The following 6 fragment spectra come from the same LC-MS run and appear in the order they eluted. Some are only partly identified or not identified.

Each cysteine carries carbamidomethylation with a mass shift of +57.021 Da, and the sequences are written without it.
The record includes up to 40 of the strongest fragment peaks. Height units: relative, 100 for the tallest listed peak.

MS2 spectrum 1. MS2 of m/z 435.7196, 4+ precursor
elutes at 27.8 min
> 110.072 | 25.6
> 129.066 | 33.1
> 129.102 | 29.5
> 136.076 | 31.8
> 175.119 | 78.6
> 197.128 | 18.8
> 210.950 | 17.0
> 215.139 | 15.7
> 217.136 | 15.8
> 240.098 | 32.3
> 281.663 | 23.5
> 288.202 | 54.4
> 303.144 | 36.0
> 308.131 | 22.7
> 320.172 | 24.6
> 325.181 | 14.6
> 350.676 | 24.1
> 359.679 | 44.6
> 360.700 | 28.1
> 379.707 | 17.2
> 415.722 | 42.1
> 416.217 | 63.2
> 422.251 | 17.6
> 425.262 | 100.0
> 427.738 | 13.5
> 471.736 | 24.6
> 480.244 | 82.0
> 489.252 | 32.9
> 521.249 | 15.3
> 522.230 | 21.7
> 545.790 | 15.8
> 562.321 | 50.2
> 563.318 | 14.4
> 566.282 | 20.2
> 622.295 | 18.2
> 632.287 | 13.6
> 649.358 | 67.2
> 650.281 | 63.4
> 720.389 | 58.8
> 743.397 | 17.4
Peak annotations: 425.262 is y3+; 480.244 is y8-H2O++; 175.119 is y1+; 649.358 is y5+; 650.281 is b5+; 416.217 is y7-NH3++; 720.389 is y6+; 288.202 is y2+; 562.321 is y4+; 415.722 is y7-H2O++; 303.144 is b2-NH3+; 489.252 is y8++; 136.076 is imm(Y); 360.700 is y6++; 110.072 is imm(H); 320.172 is b2+; 281.663 is y4++; 522.230 is b4+; 622.295 is a5+; 545.790 is y9++; 325.181 is y5++; 632.287 is b5-H2O+
ID: YRN(deam)SQIEQASHHLR
How sure: 0.55
Lower-ranked matches: YRNSQ(deam)IEQASHHLR - 0.45
The fragments leave the site open.
Protein: Cell adhesion molecule CEACAM21 (CEACAM21, Q3KPI0)

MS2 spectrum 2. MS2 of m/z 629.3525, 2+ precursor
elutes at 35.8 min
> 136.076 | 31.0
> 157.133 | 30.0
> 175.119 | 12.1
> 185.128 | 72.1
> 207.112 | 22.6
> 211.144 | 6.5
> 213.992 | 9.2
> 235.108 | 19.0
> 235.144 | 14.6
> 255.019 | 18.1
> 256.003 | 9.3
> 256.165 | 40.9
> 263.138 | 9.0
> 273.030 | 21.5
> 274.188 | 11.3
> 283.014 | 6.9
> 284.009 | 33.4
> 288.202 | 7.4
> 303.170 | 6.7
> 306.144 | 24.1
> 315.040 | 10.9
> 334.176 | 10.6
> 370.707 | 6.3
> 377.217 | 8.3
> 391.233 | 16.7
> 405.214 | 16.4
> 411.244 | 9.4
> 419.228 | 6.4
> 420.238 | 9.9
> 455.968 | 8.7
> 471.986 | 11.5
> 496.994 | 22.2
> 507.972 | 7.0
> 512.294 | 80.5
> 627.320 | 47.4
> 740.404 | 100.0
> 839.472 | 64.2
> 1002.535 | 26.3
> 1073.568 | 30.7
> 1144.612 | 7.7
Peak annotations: 740.404 is y6+; 512.294 is y4+; 185.128 is b2+; 839.472 is y7+; 627.320 is y5+; 256.165 is b3+; 136.076 is imm(Y); 1073.568 is y9+; 157.133 is a2+; 1002.535 is y8+; 306.144 is internal AAY; 207.112 is internal AY-CO; 235.108 is internal AY; 391.233 is a4+; 405.214 is internal AAYV; 235.144 is internal YV-CO; 175.119 is y1+; 274.188 is y2+; 334.176 is internal AYV; 420.238 is y7++; 411.244 is y3+; 263.138 is internal YV; 1144.612 is y10+; 419.228 is b4+; 370.707 is y6++
ID: IAAYVIDTHVR
How sure: 0.99
Bonds covered: 10 of 10
Protein: Cell adhesion molecule CEACAM21 (CEACAM21, Q3KPI0)
Stretches of unproven order: none

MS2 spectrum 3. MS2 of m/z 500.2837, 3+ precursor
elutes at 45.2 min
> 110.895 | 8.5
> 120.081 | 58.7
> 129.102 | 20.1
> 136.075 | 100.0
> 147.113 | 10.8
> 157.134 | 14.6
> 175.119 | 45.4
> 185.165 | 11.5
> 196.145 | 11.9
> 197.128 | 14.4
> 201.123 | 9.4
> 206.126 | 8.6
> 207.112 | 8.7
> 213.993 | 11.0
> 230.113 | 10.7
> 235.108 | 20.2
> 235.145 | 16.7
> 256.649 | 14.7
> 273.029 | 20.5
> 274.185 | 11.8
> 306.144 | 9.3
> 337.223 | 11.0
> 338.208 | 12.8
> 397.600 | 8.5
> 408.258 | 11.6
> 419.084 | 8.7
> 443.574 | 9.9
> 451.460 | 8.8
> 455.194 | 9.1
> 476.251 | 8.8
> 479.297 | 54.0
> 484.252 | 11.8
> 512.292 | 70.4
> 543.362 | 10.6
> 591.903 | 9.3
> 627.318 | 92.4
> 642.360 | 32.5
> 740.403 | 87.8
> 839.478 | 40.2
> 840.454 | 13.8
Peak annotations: 136.075 is imm(Y); 627.318 is y5+; 740.403 is y6+; 512.292 is y4+; 479.297 is b5-H2O+; 175.119 is y1+; 839.478 is y7+; 642.360 is b6-H2O+; 235.108 is internal AY; 256.649 is y4++; 338.208 is b3-NH3+; 274.185 is y2+; 408.258 is b4-H2O+; 337.223 is b3-H2O+; 306.144 is internal AAY; 207.112 is internal AY-CO; 206.126 is y3++
ID: QLIAAYVIDTHVR
How sure: 0.99
Bonds covered: 7 of 12
Protein: Cell adhesion molecule CEACAM21 (CEACAM21, Q3KPI0)
Stretches of unproven order: Q1-Y6

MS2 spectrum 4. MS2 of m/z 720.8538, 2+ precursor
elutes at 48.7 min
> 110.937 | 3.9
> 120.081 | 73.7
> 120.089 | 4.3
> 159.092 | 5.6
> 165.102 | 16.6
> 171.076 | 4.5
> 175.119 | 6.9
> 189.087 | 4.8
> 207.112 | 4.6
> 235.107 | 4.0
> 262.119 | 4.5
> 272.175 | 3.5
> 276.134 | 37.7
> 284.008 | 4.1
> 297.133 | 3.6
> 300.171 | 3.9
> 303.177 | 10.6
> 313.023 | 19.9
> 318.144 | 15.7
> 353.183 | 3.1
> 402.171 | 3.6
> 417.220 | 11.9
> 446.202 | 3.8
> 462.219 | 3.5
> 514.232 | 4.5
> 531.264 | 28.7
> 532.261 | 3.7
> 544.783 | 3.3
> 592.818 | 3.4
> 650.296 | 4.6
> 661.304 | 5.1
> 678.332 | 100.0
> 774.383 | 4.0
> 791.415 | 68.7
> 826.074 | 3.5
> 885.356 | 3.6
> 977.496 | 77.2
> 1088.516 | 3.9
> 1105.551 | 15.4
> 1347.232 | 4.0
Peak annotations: 678.332 is y5+; 977.496 is y7+; 120.081 is imm(F); 791.415 is y6+; 276.134 is internal FQ; 531.264 is y4+; 318.144 is b3-H2O+; 1105.551 is y8+; 417.220 is y3+; 303.177 is y2+; 175.119 is y1+; 159.092 is imm(W); 661.304 is y5-NH3+; 189.087 is b2+; 207.112 is internal SF-CO; 650.296 is b5+; 514.232 is y4-NH3+; 262.119 is internal FN; 171.076 is b2-H2O+; 774.383 is y6-NH3+; 235.107 is internal SF; 300.171 is internal WI; 1088.516 is y8-NH3+; 446.202 is b4-H2O+; 272.175 is internal WI-CO
ID: TSFQWIFNNQR
How sure: 0.99
Bonds covered: 9 of 10
Protein: Cell adhesion molecule CEACAM21 (CEACAM21, Q3KPI0)
Stretches of unproven order: T1-S2

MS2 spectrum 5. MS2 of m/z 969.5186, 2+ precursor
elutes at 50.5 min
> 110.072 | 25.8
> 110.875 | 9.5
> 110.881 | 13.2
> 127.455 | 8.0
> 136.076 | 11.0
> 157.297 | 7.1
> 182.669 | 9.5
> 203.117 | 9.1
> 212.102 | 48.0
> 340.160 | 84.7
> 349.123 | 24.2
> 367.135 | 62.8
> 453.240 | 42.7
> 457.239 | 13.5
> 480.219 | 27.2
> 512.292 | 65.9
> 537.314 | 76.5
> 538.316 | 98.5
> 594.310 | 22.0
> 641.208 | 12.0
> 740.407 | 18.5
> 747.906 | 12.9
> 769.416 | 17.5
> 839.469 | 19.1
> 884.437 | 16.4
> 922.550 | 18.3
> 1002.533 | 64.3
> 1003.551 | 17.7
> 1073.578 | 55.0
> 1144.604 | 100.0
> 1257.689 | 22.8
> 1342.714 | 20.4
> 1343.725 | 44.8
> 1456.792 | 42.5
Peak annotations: 1144.604 is y10+; 340.160 is internal PNQ; 512.292 is y4+; 1002.533 is y8+; 1073.578 is y9+; 110.072 is imm(H); 1257.689 is y11+; 839.469 is y7+; 740.407 is y6+; 136.076 is imm(Y)
ID: VEPNQLIAAYVIDTHVR
How sure: 0.90
Bonds covered: 7 of 16
Protein: Cell adhesion molecule CEACAM21 (CEACAM21, Q3KPI0)
Stretches of unproven order: V1-L6, I12-D13, T14-R17

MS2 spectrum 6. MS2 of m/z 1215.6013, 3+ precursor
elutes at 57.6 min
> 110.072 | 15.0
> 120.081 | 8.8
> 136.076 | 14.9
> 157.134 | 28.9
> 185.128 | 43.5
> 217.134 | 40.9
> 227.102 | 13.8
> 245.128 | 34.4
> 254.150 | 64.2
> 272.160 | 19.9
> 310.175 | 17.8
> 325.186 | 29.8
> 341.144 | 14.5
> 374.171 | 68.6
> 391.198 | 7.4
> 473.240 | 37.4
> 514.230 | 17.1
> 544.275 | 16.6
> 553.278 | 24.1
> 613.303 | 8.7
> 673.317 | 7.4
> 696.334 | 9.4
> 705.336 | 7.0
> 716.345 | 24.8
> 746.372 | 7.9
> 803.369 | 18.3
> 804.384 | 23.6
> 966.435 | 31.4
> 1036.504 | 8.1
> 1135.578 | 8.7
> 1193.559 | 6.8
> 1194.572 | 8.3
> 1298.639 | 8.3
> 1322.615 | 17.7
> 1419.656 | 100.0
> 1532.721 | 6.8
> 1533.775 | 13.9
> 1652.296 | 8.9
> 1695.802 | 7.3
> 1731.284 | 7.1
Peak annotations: 1419.656 is y11+; 374.171 is internal PFE; 254.150 is b3-H2O+; 185.128 is b2+; 217.134 is internal PF-CO; 473.240 is internal PFEV; 245.128 is internal PF; 966.435 is y7+; 325.186 is b4-H2O+; 157.134 is a2+; 716.345 is y5+; 553.278 is y4+; 272.160 is b3+; 803.369 is y6+; 310.175 is y2+; 1322.615 is y10+; 544.275 is internal PFEVA; 110.072 is imm(H); 136.076 is imm(Y); 341.144 is internal PEN; 227.102 is internal PE; 120.081 is imm(F); 1194.572 is y9+ M+1; 673.317 is internal PFEVAE; 391.198 is internal NLY; 1695.802 is y13+; 1193.559 is y9+
ID: IASAPFEVAEGENVHLSVVYLPENLYSYGWYK
How sure: 0.90
Bonds covered: 11 of 31
Protein: Cell adhesion molecule CEACAM21 (CEACAM21, Q3KPI0)
Stretches of unproven order: I1-A2, A4-V19, Y20-L21, N24-L25, G29-W30, Y31-K32

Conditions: Sample from Homo sapiens. The spectra were recorded with HCD fragmentation.